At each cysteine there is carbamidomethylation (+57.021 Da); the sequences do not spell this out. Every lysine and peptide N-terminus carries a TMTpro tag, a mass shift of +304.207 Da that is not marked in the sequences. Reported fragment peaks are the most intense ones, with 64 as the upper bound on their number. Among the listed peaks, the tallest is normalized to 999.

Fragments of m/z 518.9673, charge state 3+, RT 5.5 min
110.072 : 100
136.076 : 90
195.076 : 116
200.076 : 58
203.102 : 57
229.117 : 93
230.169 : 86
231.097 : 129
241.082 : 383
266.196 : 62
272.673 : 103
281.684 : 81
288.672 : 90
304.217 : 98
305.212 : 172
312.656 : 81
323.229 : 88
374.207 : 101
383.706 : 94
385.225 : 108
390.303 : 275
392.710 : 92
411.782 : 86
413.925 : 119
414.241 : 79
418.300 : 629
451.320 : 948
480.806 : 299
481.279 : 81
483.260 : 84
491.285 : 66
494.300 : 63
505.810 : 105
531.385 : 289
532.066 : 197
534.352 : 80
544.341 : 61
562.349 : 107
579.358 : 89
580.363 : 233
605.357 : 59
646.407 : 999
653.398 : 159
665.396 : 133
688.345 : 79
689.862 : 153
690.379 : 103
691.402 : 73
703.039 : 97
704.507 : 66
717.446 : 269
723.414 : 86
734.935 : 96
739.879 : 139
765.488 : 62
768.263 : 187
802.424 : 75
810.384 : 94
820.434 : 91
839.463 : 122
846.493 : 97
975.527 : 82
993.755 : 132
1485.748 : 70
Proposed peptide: LIDAEEEK 99%
Modifications: only the fixed ones | Intensity explained: 46% | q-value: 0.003 | Neutral mass: 1553.880 Da | Residues whose order the peaks leave open: none
Peak annotations: {"229.117": "int(ID)", "281.684": "y2-H2O(2+)", "305.212": "intact tag", "390.303": "a1", "418.300": "b1", "451.320": "y1", "531.385": "b2", "562.349": "y2-H2O", "580.363": "y2", "646.407": "b3", "691.402": "y3-H2O", "717.446": "b4", "820.434": "y4-H2O", "846.493": "b5", "975.527": "b6"}

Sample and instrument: Species of origin: Homo sapiens. Experimental condition: run type: fraction series; material: spinal cord tissue; extract: high-pH reversed-phase peptide fraction; fraction: 56. Digestion enzyme: trypsin. MS2 spectra: HCD, acquired on Orbitrap Astral.